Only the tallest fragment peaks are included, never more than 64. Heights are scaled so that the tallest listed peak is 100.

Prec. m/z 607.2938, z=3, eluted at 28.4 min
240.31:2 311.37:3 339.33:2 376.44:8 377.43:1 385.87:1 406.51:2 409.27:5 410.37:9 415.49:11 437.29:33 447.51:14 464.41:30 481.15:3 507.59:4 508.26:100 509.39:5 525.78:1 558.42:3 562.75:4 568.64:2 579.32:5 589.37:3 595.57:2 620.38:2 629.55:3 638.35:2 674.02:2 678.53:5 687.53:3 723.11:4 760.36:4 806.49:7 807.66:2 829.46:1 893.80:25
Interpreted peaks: y6++ 464.41 | b5 893.80 | y2 or b5++ 447.51 | y6-H3PO4++ 415.49 | y1 376.44 | b4 806.49 | b7++ 579.32 | b9-H2O++ 678.53 | b10++ 723.11 | y3-H2O 558.42 | b9++ 687.53 | b3 620.38 | b10-H3PO4++ 674.02 | b9-H3PO4++ 638.35 | b4 iso1 807.66 | y1 iso1 377.43 | y6-H3PO4 829.46
Sequences that fit:
* (tmt)-NEFWSPS(ph)SEAK(tmt), probability 50%
* (tmt)-NEFWSPSS(ph)EAK(tmt), probability 30%
* (tmt)-NEFWS(ph)PSSEAK(tmt), probability 15%

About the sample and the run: The sample was prepared from Homo sapiens. Sample conditions: strain: ALL-5 primary acute lymphoblastic leukemia cells; material: cells (G1 phase, elutriated); health: acute lymphoblastic leukemia; medium: Iscove's Modified Dulbecco's Medium with supplements; extract: phosphopeptide enriched (TiO2 and Fe-NTA). Protease: trypsin. The mass spectrometer used for acquisition was Orbitrap Fusion Lumos. Expect fragment mass errors of up to 0.5 m/z.